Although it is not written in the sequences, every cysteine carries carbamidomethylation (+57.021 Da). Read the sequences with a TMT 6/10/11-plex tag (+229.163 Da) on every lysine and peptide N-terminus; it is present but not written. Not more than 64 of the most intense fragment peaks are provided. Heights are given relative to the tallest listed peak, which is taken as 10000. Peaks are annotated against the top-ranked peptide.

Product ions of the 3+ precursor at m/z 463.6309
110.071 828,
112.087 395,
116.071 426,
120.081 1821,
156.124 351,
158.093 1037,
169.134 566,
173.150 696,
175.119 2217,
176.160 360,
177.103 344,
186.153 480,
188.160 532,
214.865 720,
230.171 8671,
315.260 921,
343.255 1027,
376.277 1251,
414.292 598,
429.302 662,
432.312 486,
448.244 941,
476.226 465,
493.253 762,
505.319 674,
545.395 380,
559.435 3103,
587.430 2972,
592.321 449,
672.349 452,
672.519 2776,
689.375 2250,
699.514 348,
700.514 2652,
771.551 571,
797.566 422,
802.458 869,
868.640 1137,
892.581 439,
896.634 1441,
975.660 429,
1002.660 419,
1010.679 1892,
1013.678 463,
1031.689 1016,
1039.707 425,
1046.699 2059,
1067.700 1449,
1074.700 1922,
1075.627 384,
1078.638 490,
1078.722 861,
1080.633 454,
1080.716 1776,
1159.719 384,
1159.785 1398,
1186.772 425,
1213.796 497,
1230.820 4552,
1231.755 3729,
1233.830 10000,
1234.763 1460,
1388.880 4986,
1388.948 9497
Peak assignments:
imm(R-NH3)	112.087
imm(F)	120.081
y1-NH3	158.093
y1	175.119
intact tag	230.171
y4-NH3	476.226
y4	493.253
a1	559.435
b1	587.430
y5	592.321
y6-NH3	672.349
a2	672.519
y6	689.375
b2	700.514
b3	797.566
y7	802.458
a4	868.640
b4	896.634
b5	1010.679
a6	1039.707
b6	1067.700
precursor	1388.880
Candidate: KLPVNGFR
Confidence: 99%
PTMs: only the fixed ones
Theoretical neutral mass: 1387.8705 Da
Precursor error: +0.2 ppm
Matched intensity: 43%
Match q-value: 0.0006
Measured neutral mass: 1387.871 Da
Stretches of unproven order: none

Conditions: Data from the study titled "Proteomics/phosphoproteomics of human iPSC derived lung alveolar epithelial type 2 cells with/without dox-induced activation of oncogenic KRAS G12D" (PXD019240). Species: Homo sapiens. For digestion, trypsin was used. Mass spectrometer: Q Exactive HF-X. Peaks come from MaxQuant's processed lists, in which most multiply charged fragments are given as 1+.